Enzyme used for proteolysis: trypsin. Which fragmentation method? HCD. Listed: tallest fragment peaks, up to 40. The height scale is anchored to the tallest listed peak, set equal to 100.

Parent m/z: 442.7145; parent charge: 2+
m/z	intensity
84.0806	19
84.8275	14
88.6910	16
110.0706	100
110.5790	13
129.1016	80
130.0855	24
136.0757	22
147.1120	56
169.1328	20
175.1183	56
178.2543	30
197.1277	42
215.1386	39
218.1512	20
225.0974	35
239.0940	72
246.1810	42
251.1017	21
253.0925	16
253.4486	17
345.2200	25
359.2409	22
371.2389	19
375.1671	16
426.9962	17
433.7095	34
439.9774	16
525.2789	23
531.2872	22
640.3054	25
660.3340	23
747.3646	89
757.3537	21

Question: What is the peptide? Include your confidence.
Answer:
#1 HSEADAVR, secure, 98%

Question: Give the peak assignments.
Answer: 110.07 (imm(H)), 175.12 (y1), 225.10 (b2), 345.22 (y3), 433.71 (p-H2O++), 531.29 (y5), 660.33 (y6), 747.36 (y7)

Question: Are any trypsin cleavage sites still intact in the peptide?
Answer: No missed sites.

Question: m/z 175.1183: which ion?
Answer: m/z 175.1183: y1, the last residue (R), charge 1+.

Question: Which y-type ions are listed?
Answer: y1, y3, y5, y6 and y7.